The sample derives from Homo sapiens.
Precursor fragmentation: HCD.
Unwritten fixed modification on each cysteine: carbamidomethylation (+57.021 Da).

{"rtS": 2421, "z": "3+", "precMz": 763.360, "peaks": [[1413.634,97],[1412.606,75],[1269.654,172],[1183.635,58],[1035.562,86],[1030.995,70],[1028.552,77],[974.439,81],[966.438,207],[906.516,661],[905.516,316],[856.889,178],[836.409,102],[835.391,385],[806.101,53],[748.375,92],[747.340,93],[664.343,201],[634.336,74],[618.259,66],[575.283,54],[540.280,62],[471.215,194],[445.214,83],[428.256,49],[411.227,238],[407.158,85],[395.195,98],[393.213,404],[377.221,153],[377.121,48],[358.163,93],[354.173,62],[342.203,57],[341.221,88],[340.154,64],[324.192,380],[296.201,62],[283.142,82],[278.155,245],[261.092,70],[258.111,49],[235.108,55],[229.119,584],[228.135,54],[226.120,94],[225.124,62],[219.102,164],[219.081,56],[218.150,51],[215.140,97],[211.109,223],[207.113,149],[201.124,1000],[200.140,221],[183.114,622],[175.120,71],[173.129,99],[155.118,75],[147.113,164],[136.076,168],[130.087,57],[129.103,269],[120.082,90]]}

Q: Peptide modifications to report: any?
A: Negative.

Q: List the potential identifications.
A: EVLSFGDKPYGEMSNQEVMK (0.99)

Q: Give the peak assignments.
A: {"imm F": 120.082, "y1-H2O": 129.103, "y1-NH3": 130.087, "imm Y": 136.076, "y1": 147.113, "a2": 201.124, "int(SF-CO)": 207.113, "b2-H2O": 211.109, "int(MS)": 219.081, "b2": 229.119, "int(SF)": 235.108, "int(QE)": 258.111, "int(EM)": 261.092, "y2": 278.155, "b3-H2O": 324.192, "b3": 342.203, "y3": 377.221, "int(SFGD)": 407.158, "b4-H2O": 411.227, "y6": 748.375, "y7": 835.391, "y15^2+": 856.889, "y8": 966.438, "y12": 1412.606}

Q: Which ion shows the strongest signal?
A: m/z 201.124 is labelled a2, which refers to the first 2 residues (EV), charge 1+, minus CO.

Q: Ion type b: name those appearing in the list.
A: b2 and b3.